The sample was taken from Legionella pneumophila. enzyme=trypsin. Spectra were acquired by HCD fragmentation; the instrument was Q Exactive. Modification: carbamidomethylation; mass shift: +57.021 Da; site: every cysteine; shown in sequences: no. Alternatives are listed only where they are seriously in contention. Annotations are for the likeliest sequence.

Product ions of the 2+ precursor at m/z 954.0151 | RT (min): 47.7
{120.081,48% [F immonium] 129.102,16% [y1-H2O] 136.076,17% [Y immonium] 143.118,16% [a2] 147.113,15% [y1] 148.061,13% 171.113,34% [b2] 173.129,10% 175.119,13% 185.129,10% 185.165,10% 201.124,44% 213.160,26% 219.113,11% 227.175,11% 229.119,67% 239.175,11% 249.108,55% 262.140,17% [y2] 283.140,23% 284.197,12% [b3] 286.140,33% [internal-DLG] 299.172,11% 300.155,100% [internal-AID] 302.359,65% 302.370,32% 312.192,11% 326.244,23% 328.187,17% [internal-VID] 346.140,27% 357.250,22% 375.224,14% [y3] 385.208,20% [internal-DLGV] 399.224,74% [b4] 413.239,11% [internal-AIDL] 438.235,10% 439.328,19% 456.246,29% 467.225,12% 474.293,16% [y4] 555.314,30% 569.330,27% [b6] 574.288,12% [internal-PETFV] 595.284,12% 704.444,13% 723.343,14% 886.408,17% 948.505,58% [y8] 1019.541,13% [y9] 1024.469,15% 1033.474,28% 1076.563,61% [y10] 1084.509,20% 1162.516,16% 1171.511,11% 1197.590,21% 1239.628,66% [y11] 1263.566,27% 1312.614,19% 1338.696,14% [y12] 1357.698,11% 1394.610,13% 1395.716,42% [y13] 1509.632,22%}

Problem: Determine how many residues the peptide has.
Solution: Its length is 18 residues.

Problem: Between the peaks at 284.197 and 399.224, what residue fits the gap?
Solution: Gap: 115.027 | Match: aspartate (D) | Residue mass: 115.027

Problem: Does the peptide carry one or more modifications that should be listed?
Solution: No modification to report.

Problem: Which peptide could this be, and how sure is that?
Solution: VAIDLGVYGAPETFVIDK (0.99)